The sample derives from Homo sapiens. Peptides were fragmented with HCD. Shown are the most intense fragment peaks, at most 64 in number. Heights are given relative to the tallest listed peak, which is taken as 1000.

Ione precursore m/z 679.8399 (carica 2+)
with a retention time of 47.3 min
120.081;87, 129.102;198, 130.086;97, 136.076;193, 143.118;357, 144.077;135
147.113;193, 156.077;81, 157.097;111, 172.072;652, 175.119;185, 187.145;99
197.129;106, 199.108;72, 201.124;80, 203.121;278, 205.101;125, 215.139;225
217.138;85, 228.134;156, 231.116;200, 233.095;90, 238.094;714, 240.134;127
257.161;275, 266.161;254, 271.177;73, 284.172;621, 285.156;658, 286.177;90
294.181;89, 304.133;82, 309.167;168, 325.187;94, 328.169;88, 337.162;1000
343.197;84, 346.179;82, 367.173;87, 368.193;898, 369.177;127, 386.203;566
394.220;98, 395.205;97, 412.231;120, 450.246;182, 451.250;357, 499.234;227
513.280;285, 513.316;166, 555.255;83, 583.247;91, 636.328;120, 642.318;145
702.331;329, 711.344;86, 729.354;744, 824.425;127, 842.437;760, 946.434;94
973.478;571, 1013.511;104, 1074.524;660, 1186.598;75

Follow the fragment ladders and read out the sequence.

For the precursor at m/z 679.8399 in charge state 2+, the neutral mass is 1357.665 Da.

y series, C-terminal end first, starting from the mass of water plus a proton (19.018):
y1 147.113: +128.095 = K
y2 284.172: +137.059 = H
y3 412.231: +128.059 = Q
y4 513.280: +101.049 = T
y5 642.318: +129.038 = E
y6 729.354: +87.036 = S
y7 842.437: +113.083 = L/I
y8 973.478: +131.041 = M
y9 1074.524: +101.046 = T
From the final y ion to the whole peptide (MH+): 284.15 = maybe Q + R; order not shown

Take a proton (1.007) as the start and read the b series from the N-terminus:
b2 172.072: +171.065 = maybe G + N; order not shown
b3 285.156: +113.084 = L/I
b4 386.203: +101.047 = T

Reading, N- to C-terminus: {171.065}LTMLSETQHK (unresolved stretches are given as masses). I and L are not distinguished.

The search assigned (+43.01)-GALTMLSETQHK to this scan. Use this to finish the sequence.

(+43.01)-GA weighs 171.064, for the gap of 171.065.
Peptide mass: 1357.666 Da (calculated).

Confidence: 99%
Interpreted peaks:
- y1-H2O, 129.102
- y1-NH3, 130.086
- a2, 144.077
- y1, 147.113
- b2, 172.072
- LT-CO internal, 187.145
- LT-H2O internal, 197.129
- LS internal, 201.124
- TM-CO internal, 205.101
- LT internal, 215.139
- TM internal, 233.095
- a3, 257.161
- y2-H2O, 266.161
- y2, 284.172
- b3, 285.156
- ALT internal, 286.177
- LTM-H2O internal, 328.169
- LTM internal, 346.179
- TQH internal, 367.173
- b4-H2O, 368.193
- b4, 386.203
- y3-H2O, 394.220
- y3-NH3, 395.205
- y3, 412.231
- b5-H2O, 499.234
- y4, 513.280
- y5, 642.318
- y6-H2O, 711.344
- y6, 729.354
- y7-H2O, 824.425
- y7, 842.437
- y8, 973.478
- y9, 1074.524